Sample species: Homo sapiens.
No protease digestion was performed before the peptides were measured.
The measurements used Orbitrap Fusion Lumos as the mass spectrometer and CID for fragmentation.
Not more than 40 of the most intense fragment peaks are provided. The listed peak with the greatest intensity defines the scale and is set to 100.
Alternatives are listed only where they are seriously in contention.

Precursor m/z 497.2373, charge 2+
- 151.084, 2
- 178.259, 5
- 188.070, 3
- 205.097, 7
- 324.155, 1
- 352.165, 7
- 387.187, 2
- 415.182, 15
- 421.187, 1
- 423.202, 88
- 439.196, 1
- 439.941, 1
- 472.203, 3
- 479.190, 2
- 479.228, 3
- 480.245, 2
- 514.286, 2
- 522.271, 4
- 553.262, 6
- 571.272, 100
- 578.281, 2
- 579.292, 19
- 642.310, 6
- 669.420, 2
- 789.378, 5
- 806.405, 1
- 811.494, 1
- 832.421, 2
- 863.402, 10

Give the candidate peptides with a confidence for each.
  GEDLGVAFW, confident

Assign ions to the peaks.
y1 (205.10) | y2 (352.17) | a4 (387.19) | b4 (415.18) | y3 (423.20) | b5 (472.20) | y4 (522.27) | b6-H2O (553.26) | b6 (571.27) | y5 (579.29) | b7 (642.31) | b8 (789.38)

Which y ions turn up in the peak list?
y1, y2, y3, y4 and y5.

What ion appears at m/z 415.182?
The ion observed at m/z 415.182 is b4. It represents the first 4 residues (GEDL), charge 1+.

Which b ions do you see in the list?
b4, b5, b6, b7 and b8.